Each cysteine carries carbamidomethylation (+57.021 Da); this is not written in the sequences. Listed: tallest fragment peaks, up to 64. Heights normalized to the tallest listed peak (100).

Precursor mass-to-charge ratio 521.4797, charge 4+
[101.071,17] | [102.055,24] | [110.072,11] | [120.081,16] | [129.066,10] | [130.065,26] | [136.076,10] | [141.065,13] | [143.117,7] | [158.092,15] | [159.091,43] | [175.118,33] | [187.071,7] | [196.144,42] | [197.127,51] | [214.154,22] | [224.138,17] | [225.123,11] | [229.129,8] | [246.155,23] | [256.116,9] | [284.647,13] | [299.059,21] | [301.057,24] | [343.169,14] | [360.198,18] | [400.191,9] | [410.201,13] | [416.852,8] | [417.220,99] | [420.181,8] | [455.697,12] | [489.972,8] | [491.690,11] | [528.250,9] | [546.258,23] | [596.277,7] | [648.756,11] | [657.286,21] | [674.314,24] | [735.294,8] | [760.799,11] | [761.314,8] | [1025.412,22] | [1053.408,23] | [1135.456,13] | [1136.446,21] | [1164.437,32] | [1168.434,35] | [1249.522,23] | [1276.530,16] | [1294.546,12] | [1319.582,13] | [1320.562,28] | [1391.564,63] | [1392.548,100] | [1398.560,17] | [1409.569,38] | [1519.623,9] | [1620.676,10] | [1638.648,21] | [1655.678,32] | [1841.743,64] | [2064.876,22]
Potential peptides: unknown

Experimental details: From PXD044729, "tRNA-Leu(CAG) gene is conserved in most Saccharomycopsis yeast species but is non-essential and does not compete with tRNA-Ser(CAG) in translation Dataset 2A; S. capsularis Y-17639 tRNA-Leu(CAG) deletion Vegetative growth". Source organism: Saccharomycopsis capsularis. Recorded for this sample: strain: NRRL Y-17639; genotype: tRNA-Leu(CAG) deletion; material: cells; medium: YPD agar; time: 3 days vegetative growth. Enzyme used for proteolysis: trypsin. Acquired on Q Exactive. The peak lists were processed by MaxQuant, which moves fragments of known charge to their 1+ m/z.